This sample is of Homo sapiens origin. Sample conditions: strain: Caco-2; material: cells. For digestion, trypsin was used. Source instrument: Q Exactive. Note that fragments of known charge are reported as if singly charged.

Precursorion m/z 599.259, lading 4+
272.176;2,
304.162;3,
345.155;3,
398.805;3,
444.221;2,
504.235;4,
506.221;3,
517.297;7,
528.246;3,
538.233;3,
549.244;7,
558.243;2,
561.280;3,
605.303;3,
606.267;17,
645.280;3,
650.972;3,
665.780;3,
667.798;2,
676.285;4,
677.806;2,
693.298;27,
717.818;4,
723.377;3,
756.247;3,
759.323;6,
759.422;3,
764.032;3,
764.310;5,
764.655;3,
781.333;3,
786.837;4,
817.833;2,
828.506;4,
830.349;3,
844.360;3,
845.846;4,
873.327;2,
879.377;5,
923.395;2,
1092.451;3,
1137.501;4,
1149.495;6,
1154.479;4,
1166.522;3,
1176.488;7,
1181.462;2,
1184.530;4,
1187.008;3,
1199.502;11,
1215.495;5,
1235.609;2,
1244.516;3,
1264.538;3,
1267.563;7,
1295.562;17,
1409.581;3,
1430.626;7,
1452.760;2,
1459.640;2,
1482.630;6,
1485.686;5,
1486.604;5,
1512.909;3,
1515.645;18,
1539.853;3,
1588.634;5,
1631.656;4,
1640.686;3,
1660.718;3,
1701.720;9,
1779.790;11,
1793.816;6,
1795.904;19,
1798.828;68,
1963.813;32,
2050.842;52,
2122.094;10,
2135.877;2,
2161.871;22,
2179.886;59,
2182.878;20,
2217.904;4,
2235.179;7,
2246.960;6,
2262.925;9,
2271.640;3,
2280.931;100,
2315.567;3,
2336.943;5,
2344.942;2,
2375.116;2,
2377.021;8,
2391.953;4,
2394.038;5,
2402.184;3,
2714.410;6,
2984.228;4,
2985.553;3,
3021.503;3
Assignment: unidentified
Observed mass: 2393.007 Da